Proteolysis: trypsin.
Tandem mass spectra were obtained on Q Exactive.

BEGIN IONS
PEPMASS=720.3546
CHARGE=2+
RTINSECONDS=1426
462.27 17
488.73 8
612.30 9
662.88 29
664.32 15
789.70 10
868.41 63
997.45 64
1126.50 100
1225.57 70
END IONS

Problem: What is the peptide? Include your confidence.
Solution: TLVEEGFSDSISR (confident)

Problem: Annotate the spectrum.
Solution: 1126.50 [y10], 1225.57 [y11], 997.45 [y9], 868.41 [y8], 664.32 [y6]

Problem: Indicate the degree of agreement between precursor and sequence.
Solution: Taking 720.3543 as the calculated m/z, the error equals +0.5 ppm.

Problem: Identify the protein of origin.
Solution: Chloroplastic group IIB intron splicing facilitator CRS2-A, chloroplastic (CRS2A, Q9FKN4), residues 222 to 234; the same sequence is also encoded elsewhere (other genes: 4).

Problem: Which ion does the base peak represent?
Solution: m/z 1126.50 = y10; the last 10 residues (EEGFSDSISR), charge 1+.